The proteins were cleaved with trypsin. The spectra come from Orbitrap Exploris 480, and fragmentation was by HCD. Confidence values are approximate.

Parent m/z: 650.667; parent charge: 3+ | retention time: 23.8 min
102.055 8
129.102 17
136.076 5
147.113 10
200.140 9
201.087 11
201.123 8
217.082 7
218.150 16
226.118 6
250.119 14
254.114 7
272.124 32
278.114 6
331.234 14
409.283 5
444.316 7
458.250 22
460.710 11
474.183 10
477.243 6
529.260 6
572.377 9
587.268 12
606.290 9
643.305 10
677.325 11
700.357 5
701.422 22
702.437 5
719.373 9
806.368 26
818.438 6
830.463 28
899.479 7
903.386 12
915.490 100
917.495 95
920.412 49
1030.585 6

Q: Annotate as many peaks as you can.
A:
y1 +K: 147.113
y2 +A: 218.150
y3 +I: 331.234
y4 +I: 444.316
y5 +Q: 572.377
y6 +E: 701.422
y7 +E: 830.463
y8 +S: 917.495
y9 +I: 1030.585
b2 +NY: 278.114
b4 +KA: 477.243
b5 +E: 606.290
b6 +A: 677.325
b7 +E: 806.368
b8 +N: 920.412
b8++: 460.710
y1-H2O: 129.102
y2-H2O: 200.140
y2-NH3: 201.123
y8-H2O: 899.479
b8-NH3: 903.386
a2: 250.119
AE internal: 201.087
SE internal: 217.082
AEA-H2O internal: 254.114
AEA internal: 272.124
SEEQ internal: 474.183
imm E: 102.055
imm Y: 136.076

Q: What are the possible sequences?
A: NYKAEAENISEEQIIAK
ID confidence: 99%
Competing matches: none in contention